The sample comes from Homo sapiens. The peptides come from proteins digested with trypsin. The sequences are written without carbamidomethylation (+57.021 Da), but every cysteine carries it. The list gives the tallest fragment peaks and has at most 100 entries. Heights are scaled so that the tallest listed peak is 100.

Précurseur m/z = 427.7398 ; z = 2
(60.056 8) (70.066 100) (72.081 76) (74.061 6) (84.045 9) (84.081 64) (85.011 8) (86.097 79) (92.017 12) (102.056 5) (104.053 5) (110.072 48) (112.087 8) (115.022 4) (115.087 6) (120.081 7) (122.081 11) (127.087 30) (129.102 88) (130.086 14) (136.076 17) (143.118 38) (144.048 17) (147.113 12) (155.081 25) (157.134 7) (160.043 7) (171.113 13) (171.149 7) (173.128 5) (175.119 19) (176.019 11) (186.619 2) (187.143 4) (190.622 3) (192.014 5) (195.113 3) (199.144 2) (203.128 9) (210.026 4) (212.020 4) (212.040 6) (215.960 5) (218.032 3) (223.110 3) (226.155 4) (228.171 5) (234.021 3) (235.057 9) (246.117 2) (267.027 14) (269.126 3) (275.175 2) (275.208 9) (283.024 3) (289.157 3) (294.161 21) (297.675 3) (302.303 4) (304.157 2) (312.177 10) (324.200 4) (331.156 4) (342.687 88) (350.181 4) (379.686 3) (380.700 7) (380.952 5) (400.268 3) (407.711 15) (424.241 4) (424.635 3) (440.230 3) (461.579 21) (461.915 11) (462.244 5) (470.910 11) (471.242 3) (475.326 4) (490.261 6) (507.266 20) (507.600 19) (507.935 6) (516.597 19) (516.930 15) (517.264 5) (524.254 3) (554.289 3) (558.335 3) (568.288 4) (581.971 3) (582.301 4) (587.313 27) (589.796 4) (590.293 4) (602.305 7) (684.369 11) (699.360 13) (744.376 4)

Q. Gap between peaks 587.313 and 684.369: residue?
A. Gap of 97.056 observed, consistent with residue mass 97.053 for proline (P).

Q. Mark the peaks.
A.
- y1 +R, 175.119
- y2 +E, 304.157
- y4 +SV, 490.261
- y5 +P, 587.313
- y5^2, 294.161
- y6 +P, 684.369
- y6^2, 342.687
- b2 +GL, 171.113
- a2, 143.118
- imm(P), 70.066
- imm(V), 72.081
- imm(E-18), 84.045
- imm(L/I), 86.097
- imm(E), 102.056
- imm(R-17), 112.087

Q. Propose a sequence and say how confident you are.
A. {"GLPPSVER": 0.95}

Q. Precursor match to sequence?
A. The calculated m/z equals 427.7402; accordingly, the error equals -0.8 ppm.